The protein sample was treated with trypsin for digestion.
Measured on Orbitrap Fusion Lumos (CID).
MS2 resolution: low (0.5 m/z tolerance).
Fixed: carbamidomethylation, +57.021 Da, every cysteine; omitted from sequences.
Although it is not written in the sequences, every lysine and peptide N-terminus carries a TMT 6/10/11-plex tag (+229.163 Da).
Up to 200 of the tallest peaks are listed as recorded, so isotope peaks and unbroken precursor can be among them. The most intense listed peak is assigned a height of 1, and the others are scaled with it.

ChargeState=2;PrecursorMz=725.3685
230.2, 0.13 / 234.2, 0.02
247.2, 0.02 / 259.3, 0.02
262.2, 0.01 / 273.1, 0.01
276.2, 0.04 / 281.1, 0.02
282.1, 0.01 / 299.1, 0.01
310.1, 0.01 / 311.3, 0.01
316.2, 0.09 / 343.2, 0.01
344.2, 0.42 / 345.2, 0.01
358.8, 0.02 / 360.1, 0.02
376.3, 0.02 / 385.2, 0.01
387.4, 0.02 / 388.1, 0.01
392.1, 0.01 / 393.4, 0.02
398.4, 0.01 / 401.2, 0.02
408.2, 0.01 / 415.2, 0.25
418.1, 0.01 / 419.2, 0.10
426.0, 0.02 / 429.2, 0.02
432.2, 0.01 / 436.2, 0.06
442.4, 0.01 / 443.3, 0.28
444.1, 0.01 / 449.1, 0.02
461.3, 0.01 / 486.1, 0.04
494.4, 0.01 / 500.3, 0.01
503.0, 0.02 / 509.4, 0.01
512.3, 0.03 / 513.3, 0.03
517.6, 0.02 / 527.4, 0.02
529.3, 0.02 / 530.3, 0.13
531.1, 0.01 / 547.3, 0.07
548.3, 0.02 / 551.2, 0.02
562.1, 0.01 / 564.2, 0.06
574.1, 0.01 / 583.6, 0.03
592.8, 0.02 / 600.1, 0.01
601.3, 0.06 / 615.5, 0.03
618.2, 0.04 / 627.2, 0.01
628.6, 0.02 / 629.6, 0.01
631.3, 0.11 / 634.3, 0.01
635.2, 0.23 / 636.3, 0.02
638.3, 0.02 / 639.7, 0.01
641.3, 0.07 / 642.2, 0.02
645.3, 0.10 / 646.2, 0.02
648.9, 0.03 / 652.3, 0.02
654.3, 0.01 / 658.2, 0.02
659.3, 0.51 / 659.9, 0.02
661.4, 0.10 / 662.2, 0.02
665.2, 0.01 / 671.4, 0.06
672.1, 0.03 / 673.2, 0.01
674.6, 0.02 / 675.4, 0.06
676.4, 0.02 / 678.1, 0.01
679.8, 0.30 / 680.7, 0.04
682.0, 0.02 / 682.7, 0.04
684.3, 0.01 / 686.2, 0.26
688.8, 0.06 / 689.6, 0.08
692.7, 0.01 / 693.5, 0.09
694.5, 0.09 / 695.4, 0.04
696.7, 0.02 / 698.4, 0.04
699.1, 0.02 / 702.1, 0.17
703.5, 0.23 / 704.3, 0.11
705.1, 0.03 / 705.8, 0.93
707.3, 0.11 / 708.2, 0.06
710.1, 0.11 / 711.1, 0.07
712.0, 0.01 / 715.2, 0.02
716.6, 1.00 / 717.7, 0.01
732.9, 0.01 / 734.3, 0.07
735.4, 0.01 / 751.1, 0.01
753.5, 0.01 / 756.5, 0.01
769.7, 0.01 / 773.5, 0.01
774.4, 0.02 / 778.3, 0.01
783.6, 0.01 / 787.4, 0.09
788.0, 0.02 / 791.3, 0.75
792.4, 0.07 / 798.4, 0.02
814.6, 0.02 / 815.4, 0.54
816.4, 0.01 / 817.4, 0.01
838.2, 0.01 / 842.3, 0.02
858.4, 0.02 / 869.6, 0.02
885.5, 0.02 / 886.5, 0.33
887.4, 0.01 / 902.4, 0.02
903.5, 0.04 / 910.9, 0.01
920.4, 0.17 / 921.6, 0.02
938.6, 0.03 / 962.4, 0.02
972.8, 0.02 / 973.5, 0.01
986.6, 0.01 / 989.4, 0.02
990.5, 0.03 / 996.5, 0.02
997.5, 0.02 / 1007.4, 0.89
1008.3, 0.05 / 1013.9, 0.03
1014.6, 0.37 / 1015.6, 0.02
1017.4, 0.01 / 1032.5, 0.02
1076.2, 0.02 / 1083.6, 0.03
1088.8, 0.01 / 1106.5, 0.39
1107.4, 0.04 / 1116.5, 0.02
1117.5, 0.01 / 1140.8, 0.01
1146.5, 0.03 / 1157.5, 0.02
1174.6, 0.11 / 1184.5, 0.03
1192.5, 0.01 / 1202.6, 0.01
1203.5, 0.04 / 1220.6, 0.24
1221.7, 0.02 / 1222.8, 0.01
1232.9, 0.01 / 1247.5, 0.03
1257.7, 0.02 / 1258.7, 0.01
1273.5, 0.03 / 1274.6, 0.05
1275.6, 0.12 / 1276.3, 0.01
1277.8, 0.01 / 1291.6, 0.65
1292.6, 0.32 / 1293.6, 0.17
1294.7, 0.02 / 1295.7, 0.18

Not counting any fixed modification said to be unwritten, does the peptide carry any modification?
Modifications to report: none.

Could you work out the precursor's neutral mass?
The m/z less the proton mass (1.00728), all multiplied by 2, is 1448.722 Da.

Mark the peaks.
  276.2 y2
  316.2 a1
  344.2 b1
  415.2 a2
  419.2 y3-NH3
  436.2 y3
  443.3 b2
  512.3 b3-H2O
  513.3 b3-NH3
  530.3 b3
  531.1 b3 M+1
  547.3 y4-NH3
  548.3 y4-NH3 M+1
  564.2 y4
  631.3 a4
  635.2 y5
  636.3 y5 M+1
  641.3 b4-H2O
  659.3 b4
  698.4 b5-H2O
  716.6 precursor-H2O++
  734.3 y6
  735.4 y6 M+1
  787.4 a6
  791.3 y7
  792.4 y7 M+1
  798.4 b6-NH3
  815.4 b6
  816.4 b6 M+1
  886.5 b7
  887.4 b7 M+1
  902.4 y8-H2O
  920.4 y8
  1007.4 y9
  1008.3 y9 M+1
  1014.6 b8
  1015.6 b8 M+1
  1106.5 y10
  1107.4 y10 M+1
  1174.6 b9
  1275.6 b10

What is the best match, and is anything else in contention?
NVSEGVAQCTR
Probability correct: 0.99

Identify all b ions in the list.
b1, b2, b3, b4, b6, b7, b8, b9 and b10.

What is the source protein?
Triosephosphate isomerase (Tpi1, P48500), residues 196 to 206; number of other genes with the same peptide: 2.

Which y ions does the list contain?
y2, y3, y4, y5, y6, y7, y8, y9 and y10.